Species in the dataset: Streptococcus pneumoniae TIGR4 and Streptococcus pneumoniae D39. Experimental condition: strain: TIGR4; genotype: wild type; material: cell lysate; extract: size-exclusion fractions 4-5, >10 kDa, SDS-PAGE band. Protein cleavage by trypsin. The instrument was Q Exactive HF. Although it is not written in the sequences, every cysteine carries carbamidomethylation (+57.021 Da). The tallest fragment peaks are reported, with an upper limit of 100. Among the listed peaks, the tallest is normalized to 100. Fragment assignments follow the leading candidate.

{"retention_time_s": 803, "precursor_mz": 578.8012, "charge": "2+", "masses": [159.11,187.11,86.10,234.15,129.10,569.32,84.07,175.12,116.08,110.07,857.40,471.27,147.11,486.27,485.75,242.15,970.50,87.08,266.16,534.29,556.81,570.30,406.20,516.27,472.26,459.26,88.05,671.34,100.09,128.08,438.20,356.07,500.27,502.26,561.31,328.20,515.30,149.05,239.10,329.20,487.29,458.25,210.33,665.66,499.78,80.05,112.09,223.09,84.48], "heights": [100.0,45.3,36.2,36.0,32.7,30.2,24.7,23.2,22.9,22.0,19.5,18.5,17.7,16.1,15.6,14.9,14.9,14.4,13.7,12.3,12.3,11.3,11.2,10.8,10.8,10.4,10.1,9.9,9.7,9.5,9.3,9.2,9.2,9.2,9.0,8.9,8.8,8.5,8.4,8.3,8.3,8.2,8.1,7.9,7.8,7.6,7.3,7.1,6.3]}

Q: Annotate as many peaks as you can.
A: 86.10 (imm(L/I)), 110.07 (imm(H)), 129.10 (y1-H2O), 147.11 (y1), 159.11 (a2), 187.11 (b2), 234.15 (y2), 266.16 (internal HK), 406.20 (y4), 534.29 (y5), 970.50 (y9)

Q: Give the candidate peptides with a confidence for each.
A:
1. SVLGEHKGDSK, probability 99%

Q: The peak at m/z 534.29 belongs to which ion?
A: The identity of the m/z 534.29 peak is y5: the last 5 residues (KGDSK), charge 1+.

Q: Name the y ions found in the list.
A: y1, y2, y4, y5 and y9.